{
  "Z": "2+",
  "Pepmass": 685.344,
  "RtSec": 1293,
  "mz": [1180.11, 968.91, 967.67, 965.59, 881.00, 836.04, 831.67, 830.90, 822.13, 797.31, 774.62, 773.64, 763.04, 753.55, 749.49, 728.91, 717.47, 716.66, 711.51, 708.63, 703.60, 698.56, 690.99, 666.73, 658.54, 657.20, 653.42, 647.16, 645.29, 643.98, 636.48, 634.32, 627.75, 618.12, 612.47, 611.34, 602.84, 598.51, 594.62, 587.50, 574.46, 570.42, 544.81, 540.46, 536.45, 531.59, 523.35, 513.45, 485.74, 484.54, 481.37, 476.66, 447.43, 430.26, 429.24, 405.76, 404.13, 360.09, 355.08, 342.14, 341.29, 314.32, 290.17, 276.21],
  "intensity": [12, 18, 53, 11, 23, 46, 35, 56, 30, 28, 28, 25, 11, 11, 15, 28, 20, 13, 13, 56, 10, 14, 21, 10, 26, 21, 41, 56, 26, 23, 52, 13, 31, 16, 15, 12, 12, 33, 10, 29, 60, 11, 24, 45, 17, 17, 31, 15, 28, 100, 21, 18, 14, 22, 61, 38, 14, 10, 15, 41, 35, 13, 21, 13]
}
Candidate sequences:
* SSVEHGQAGIGATR	confident, 99%
Formula: C55H92N20O21; Monoisotopic mass: 1368.6746 Da; Explained intensity: 20%; Backbone bonds with an ion: 6 of 13; Source protein: Small ribosomal subunit protein uS19 (rps19p, A0A558GB42); Residues: 119-132; Order taken from the database: S1-E4, Q7-A8, G9-I10, G11-A12, T13-R14
What each peak is: 276.21: y2, 404.13: y4, 484.54: y10^2, 540.46: b5, 574.46: y6, 598.51: y12^2 or b13^2, 773.64: y8, 967.67: y10

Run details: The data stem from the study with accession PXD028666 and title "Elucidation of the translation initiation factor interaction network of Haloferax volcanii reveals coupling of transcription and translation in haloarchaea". Sample: Haloferax volcanii. Sample details: material: cytoplasmic extract, nickel affinity eluate; extract: His6-tag co-affinity isolation, tryptic digest. Digested with trypsin. The peptide ions were fragmented by CID; the mass spectrometer was LTQ Orbitrap Velos. Low-resolution MS/MS; allow 0.5 m/z on fragment masses.